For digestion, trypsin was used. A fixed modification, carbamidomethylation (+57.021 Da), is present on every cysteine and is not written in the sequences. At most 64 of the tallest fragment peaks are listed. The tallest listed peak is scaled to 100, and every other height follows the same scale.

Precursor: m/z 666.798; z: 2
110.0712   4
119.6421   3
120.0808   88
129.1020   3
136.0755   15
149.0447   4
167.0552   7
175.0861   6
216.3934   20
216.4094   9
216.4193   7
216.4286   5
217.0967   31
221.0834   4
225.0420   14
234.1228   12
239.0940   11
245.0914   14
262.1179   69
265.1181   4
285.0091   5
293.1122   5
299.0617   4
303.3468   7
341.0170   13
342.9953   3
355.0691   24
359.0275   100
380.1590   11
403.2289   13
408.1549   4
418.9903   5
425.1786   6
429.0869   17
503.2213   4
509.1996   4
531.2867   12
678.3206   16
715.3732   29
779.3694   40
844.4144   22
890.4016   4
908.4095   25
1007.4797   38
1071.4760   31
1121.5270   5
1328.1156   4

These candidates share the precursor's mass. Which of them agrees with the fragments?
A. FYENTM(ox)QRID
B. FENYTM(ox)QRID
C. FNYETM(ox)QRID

FNYETM(ox)QRID, option C.

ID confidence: 0.99
Annotated peaks: 120.0808 is immonium F; 136.0755 is immonium Y; 234.1228 is a2; 245.0914 is b2-NH3; 262.1179 is b2; 265.1181 is internal-YE-CO; 293.1122 is internal-YE; 403.2289 is y3; 408.1549 is b3-NH3; 425.1786 is b3; 531.2867 is y4; 678.3206 is y5; 715.3732 is y6-CH4SO; 779.3694 is y6; 844.4144 is y7-CH4SO; 890.4016 is y7-H2O; 908.4095 is y7; 1007.4797 is y8-CH4SO; 1071.4760 is y8